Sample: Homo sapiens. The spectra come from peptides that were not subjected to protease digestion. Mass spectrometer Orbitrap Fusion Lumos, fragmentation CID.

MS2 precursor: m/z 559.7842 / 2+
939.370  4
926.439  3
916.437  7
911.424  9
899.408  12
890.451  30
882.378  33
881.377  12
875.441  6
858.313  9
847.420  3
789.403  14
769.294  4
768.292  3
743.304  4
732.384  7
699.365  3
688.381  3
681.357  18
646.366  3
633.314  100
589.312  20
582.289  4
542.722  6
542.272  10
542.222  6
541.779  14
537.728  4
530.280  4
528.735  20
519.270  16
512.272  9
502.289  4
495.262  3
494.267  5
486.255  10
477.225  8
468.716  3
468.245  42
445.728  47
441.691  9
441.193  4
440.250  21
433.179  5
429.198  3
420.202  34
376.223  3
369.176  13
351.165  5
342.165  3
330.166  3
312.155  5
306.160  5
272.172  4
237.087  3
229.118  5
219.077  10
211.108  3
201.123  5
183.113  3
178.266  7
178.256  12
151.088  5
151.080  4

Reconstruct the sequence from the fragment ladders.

With a charge of 2+, the precursor at m/z 559.7842 amounts to 1117.554 Da as a neutral molecule.

y ladder as read from the C-terminus, with water plus a proton (19.018) as the base:
y2 306.160: +287.142 = a mass that would fit M + R, or T + W
y3 420.202: +114.042 = N
y4 519.270: +99.068 = V
y5 633.314: +114.044 = N
y6 732.384: +99.070 = V
y7 789.403: +57.019 = G
y8 890.451: +101.048 = T
From the final y ion to the whole peptide (MH+): 228.11 = a mass that would fit D + L/I, or E + V, or M + P

Starting from a proton (1.007), the b series reads from the N-terminus:
b2 229.118: +228.111 = a mass that would fit D + L/I, or E + V, or M + P
b3 330.166: +101.048 = T
b(n) 486.255: +156.089 = a mass that would fit R, or G + V
b(n) 699.365: +213.110 = a mass that would fit G + R, or N + V
From the end of the b ladder to the whole peptide (MH+, less water): 401.19 = a stretch that the mass alone does not identify

These singly charged ions give only part of the sequence: {228.111}TGVNVN{287.142}.

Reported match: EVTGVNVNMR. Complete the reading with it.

228.111 Da is EV, whose residues add up to 228.111.
287.142 Da is MR, whose residues add up to 287.142.
Whole peptide: calculated 1117.555 Da, measured 1117.554.

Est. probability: 99%
What each peak is: 201.123: a2, 211.108: b2-H2O, 229.118: b2, 306.160: y2, 312.155: b3-H2O, 330.166: b3, 369.176: b4-H2O, 420.202: y3, 445.728: y8++, 468.245: b5-H2O, 486.255: b5, 495.262: y9++, 519.270: y4, 582.289: b6-H2O, 633.314: y5, 681.357: b7-H2O, 699.365: b7, 732.384: y6, 789.403: y7, 890.451: y8, 926.439: b9-H2O